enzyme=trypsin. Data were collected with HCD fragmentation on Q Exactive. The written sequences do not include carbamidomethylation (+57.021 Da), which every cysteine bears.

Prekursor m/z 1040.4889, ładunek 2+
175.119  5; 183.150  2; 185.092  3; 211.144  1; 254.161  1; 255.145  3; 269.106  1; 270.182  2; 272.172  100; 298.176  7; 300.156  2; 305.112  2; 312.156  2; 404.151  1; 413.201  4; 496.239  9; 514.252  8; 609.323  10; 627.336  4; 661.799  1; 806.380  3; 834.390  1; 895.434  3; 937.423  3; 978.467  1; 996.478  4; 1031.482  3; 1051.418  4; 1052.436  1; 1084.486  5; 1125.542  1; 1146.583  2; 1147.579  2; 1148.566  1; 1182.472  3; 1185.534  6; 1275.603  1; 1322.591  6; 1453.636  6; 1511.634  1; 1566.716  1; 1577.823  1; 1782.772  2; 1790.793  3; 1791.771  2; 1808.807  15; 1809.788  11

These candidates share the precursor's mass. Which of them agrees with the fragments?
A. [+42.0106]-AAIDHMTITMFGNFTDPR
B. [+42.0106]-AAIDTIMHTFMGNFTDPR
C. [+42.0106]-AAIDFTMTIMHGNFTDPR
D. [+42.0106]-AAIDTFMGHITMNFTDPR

B ([+42.0106]-AAIDTIMHTFMGNFTDPR).

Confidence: confident, 99%
Explained peaks: 175.119 y1+; 185.092 b2+; 254.161 y2-H2O+; 255.145 y2-NH3+; 269.106 internal MH; 270.182 a3+; 272.172 y2+; 298.176 b3+; 300.156 internal AID; 413.201 b4+; 496.239 b5-H2O+; 514.252 b5+; 609.323 b6-H2O+; 627.336 b6+; 661.799 y11++; 806.380 y7+; 834.390 y14++; 895.434 b8+; 937.423 y8+; 978.467 b9-H2O+; 996.478 b9+; 1031.482 prec-H2O++; 1084.486 y9+; 1125.542 b10-H2O+; 1185.534 y10+; 1322.591 y11+; 1453.636 y12+; 1566.716 y13+; 1782.772 y15+; 1790.793 b16-H2O+; 1791.771 b16-NH3+; 1808.807 b16+